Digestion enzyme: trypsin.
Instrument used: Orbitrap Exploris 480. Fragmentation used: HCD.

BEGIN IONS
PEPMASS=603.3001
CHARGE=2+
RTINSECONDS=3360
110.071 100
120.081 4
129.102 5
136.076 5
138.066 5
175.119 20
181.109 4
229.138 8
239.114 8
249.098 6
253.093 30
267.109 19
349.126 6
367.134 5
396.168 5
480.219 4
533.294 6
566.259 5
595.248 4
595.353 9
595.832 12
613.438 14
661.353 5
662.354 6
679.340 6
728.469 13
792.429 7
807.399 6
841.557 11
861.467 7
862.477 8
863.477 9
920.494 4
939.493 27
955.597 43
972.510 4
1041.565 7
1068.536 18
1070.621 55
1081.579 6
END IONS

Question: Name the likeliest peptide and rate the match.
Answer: HEFLIFEDR
Match confidence: confident, 99%

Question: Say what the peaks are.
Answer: 110.071 -> Imm-H; 120.081 -> Imm-F; 175.119 -> y1; 239.114 -> a2; 249.098 -> b2-H2O; 267.109 -> b2; 396.168 -> b3-H2O; 566.259 -> y4; 679.340 -> y5; 792.429 -> y6; 939.493 -> y7; 1068.536 -> y8

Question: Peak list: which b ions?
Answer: b2.

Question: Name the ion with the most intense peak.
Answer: m/z: 110.071 | Ion: Imm-H | Description: the immonium ion of histidine

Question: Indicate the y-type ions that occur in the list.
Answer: y1, y4, y5, y6, y7 and y8.

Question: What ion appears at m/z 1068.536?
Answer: The m/z 1068.536 peak is y8, meaning the last 8 residues (EFLIFEDR), charge 1+.